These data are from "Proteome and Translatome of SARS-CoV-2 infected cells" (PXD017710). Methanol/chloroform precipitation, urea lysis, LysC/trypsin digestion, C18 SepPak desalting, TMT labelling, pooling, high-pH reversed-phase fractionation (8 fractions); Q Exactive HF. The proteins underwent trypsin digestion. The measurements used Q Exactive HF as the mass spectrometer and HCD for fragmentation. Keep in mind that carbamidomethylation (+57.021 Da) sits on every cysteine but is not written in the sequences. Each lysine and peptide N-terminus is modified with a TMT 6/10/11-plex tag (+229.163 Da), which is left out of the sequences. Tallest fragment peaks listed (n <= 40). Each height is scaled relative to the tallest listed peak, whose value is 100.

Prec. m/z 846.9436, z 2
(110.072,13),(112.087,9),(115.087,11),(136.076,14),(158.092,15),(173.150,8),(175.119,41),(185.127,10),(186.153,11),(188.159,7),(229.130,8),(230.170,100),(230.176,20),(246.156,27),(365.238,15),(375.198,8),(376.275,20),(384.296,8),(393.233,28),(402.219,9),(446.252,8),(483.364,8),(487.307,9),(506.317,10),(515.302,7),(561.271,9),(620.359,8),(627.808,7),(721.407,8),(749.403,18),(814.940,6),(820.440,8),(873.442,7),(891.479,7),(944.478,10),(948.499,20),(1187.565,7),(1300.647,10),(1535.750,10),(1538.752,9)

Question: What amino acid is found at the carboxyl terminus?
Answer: It is arginine (R).

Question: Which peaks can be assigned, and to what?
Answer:
175.119 y1 +R
246.156 y2 +A
375.198 y3 +E
873.442 y9
944.478 y10 +A
1187.565 y12 +NE
1300.647 y13 +L
393.233 b1 +Y
506.317 b2 +L
620.359 b3 +N
749.403 b4 +E
820.440 b5 +A
891.479 b6 +A
948.499 b7 +G
158.092 y1-NH3
229.130 y2-NH3
365.238 a1
721.407 a4
112.087 immonium R-NH3
136.076 immonium Y
230.170 intact tag

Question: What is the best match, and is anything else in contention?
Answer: {"YLNEAAGVAAEEAR": "99%"}

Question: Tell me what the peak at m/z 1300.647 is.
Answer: m/z 1300.647 = y13; the last 13 residues (LNEAAGVAAEEAR), charge 1+.

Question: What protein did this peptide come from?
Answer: 5'-3' exoribonuclease 1 (XRN1, Q8IZH2), residues 369 to 382.

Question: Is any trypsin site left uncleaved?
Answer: Zero.